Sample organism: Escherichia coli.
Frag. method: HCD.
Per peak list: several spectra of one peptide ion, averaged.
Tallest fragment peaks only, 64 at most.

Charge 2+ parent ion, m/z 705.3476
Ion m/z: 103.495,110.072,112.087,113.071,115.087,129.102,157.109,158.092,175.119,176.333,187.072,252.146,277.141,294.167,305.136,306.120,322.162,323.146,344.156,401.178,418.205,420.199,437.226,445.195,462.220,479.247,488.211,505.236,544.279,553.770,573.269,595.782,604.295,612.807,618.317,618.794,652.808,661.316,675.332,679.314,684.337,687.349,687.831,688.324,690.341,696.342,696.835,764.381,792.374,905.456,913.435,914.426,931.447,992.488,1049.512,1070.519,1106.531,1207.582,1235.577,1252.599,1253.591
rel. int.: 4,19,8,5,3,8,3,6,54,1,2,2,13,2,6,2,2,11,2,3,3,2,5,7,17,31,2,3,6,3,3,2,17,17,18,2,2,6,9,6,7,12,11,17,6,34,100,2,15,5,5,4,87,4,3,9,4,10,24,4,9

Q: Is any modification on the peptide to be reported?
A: No reportable modification.

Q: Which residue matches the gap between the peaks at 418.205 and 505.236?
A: The gap equals 87.031 and corresponds to serine (S), which has a residue mass of 87.032.

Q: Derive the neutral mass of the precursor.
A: Result 1408.681 Da; calc: (m/z − 1.00728) × 2.

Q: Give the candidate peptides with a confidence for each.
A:
* ANHRPSELSGGER, probability 99%

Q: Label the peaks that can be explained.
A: 110.072 [immonium H] | 112.087 [immonium R-NH3] | 157.109 [y1-H2O] | 158.092 [a2] | 175.119 [y1] | 187.072 [int. GE] | 294.167 [int. HR] | 305.136 [b3-H2O] | 306.120 [b3-NH3] | 323.146 [b3] | 344.156 [y3-NH3] | 401.178 [y4-NH3] | 418.205 [y4] | 462.220 [b4-NH3] | 479.247 [b4] | 488.211 [y5-NH3] | 505.236 [y5] | 544.279 [y10++] | 553.770 [b11++] | 604.295 [y11-NH3++] | 612.807 [y11++] | 618.317 [y6] | 661.316 [y12-NH3++] | 696.342 [precursor-H2O++] | 696.835 [precursor-NH3++] | 764.381 [a7] | 792.374 [b7] | 905.456 [b8] | 913.435 [y9-H2O] | 914.426 [y9-NH3] | 931.447 [y9] | 992.488 [b9] | 1049.512 [b10] | 1070.519 [y10-NH3] | 1106.531 [b11] | 1207.582 [y11-NH3] | 1235.577 [b12]

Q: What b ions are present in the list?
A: b3, b4, b7, b8, b9, b10, b11 and b12.

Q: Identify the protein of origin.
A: Lipoprotein-releasing system ATP-binding protein LolD (lolD, P75957), residues 139 to 151.

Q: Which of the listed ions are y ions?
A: y1, y4, y5, y6, y9, y10 and y11.

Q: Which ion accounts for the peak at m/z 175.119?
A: m/z 175.119: y1, the last residue (R), charge 1+.